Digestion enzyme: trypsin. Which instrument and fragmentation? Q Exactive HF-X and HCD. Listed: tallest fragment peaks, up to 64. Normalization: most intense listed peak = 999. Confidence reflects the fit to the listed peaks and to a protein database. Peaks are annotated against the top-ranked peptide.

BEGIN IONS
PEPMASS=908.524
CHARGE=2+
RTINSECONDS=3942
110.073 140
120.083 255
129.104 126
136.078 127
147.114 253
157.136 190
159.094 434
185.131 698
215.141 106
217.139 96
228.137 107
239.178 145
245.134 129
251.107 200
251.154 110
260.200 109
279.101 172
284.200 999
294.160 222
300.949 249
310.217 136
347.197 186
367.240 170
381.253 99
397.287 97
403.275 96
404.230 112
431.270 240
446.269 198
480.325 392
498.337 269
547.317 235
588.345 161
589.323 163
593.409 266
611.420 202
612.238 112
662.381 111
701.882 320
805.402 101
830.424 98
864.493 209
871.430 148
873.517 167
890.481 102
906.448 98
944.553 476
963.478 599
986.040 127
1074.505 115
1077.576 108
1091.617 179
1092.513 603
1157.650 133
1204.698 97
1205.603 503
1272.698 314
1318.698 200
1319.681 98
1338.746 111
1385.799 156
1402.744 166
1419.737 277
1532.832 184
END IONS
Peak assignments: immonium F 120.083, y1-H2O 129.104, y1 147.114, a2 157.136, b2 185.131, b3 284.200, y3 347.197, a4 403.275, b4 431.270, y4 446.269, y5 547.317, y16-NH3²⁺ 864.493, y8 873.517, y9 944.553, y12 1272.698
Peptide: ALVFIN[Deamidated]NVANLVTVAEK [good]
PTMs: deamidation on N6; Elemental formula: C83H138N20O25; Theoretical neutral mass: 1815.0142 Da; Matched intensity: 34%; From protein: DEAD/DEAH box helicase (RAK27_08325, A0AAW9K1C6); Organism: Carnobacterium maltaromaticum